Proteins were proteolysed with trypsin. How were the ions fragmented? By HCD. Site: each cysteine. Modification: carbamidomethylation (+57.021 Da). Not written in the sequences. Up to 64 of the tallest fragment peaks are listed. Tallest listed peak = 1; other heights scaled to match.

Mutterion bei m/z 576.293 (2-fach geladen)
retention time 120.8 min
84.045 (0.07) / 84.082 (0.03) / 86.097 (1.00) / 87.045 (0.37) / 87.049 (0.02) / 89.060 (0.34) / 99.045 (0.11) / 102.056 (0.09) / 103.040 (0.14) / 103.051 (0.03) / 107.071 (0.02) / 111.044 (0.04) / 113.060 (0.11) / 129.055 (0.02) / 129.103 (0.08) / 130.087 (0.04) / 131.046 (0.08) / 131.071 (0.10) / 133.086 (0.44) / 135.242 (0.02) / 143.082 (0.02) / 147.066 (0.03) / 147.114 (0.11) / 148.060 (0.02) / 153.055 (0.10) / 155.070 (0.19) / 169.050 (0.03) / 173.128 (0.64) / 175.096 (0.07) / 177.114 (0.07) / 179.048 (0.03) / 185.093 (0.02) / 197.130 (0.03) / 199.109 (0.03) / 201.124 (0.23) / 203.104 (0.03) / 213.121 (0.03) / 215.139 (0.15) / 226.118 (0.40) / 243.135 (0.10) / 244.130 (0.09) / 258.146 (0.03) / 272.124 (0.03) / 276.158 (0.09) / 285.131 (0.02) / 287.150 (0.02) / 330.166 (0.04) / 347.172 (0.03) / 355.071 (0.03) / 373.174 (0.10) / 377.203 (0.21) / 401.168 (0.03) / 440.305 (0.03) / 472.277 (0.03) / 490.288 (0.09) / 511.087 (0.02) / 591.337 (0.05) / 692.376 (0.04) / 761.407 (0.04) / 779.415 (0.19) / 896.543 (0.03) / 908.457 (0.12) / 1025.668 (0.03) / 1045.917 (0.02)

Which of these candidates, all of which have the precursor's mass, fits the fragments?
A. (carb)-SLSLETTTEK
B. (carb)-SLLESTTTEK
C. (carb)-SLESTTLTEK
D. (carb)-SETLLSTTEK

C, namely (carb)-SLESTTLTEK. How many b and y ions does each candidate match? 6 for A, 6 for B, 11 for C and 4 for D.

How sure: very strong
Peak identities:
y1	147.114
y2	276.158
y3	377.203
y4	490.288
y5	591.337
y6	692.376
y7	779.415
y8	908.457
b1	131.046
b2	244.130
b3	373.174
y1-H2O	129.103
y1-NH3	130.087
y2-H2O	258.146
y4-H2O	472.277
y7-H2O	761.407
b2-H2O	226.118
a1	103.051
internal TT-H2O	185.093
internal TL-H2O	197.130
internal TT	203.104
internal TL	215.139
internal LE	243.135
internal LES	330.166
imm(E-H2O)	84.045
imm(K-NH3)	84.082
imm(L/I)	86.097
imm(E)	102.056